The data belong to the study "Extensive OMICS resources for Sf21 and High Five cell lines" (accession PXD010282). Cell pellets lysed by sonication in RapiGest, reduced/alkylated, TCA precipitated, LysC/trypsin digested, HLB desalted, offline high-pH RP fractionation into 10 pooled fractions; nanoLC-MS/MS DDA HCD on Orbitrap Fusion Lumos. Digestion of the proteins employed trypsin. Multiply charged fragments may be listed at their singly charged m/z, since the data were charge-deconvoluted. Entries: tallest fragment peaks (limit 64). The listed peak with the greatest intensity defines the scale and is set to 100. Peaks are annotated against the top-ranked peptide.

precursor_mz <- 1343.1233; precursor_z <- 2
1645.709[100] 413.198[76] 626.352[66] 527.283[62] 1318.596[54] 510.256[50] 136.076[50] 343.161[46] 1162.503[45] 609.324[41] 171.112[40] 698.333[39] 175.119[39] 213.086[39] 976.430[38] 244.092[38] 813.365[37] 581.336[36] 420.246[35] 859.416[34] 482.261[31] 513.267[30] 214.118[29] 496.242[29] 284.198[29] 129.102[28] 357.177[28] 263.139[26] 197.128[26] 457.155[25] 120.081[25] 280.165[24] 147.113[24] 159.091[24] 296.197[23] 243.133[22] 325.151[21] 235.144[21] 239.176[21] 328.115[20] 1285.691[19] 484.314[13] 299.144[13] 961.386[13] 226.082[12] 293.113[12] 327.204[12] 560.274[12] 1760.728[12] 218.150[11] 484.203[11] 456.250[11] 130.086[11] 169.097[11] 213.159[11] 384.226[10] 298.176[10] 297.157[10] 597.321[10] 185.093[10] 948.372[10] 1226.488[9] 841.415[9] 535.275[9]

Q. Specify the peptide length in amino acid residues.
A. It has 23 residues.

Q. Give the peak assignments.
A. 147.11 = y_1 | 218.15 = y_2 | 420.25 = y_4 | 535.28 = y_5 | 698.33 = y_6 | 813.37 = y_7 | 976.43 = y_8 | 1162.50 = y_9 | 1318.60 = y_11 | 1645.71 = y_14 | 1760.73 = y_15 | 171.11 = b_2 | 284.20 = b_3 | 527.28 = b_5 | 626.35 = b_6 | 129.10 = y_1-H2O | 130.09 = y_1-NH3 | 510.26 = b_5-NH3 | 609.32 = b_6-NH3 | 185.09 = DP-CO internal | 213.09 = DP internal | 213.16 = VL internal | 214.12 = NV internal | 226.08 = EN-H2O internal | 243.13 = IE internal | 244.09 = EN internal | 325.15 = ENV-H2O internal | 327.20 = NVL internal | 328.12 = DPD internal | 343.16 = ENV internal | 357.18 = IEN internal | 484.20 = PDDGV internal | 136.08 = imm. Y | 159.09 = imm. W

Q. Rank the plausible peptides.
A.
1) VAIENVLWDPDDGVWYDYDTTAK (prob. 99%)

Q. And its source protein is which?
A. Trehalase (LOC118264354, A0A9R0F385, Spodoptera frugiperda), residues 1022 to 1044 (shared; other genes: 1).